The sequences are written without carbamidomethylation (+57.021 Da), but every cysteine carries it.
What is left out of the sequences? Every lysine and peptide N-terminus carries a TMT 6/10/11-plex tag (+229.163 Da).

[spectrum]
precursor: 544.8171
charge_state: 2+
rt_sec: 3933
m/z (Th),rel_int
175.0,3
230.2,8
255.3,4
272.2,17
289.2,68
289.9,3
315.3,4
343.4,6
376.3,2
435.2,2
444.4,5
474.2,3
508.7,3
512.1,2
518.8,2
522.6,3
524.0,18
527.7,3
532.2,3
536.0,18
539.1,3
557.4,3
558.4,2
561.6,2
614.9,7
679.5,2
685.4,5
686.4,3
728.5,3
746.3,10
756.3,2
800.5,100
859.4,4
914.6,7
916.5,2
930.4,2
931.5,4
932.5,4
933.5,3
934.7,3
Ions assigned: 175.0 is y1+; 272.2 is y2-NH3+; 289.2 is y2+; 315.3 is a1+; 343.4 is b1+; 444.4 is b2+; 532.2 is y5+; 536.0 is parent-H2O++; 557.4 is b3+; 685.4 is b5+; 686.4 is b5+ iso1; 728.5 is y7-H2O+; 746.3 is y7+; 800.5 is b6+; 914.6 is b7+
Ranked matches:
- ITIGADNR (prob. 99%)
Mods: only the fixed ones
Theoretical neutral mass: 1087.6189 Da
Bond coverage: 6 of 7
Organism: Paratrimastix pyriformis
Neutral mass: 1087.620 Da
Order taken from the database: G4-A5

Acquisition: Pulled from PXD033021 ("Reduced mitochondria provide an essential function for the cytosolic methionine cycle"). The origin of the sample is Paratrimastix pyriformis. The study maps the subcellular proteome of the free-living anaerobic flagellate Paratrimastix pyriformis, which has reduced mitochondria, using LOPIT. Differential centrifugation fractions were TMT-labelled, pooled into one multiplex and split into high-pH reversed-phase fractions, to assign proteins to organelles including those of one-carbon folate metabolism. Conditions of this sample: material: cells; tmt channels: differential centrifugation subcellular fractions (LOPIT). Enzyme used for proteolysis: trypsin. Instrument: Orbitrap Fusion; fragmentation: CID. Fragment m/z values are accurate only to about 0.5.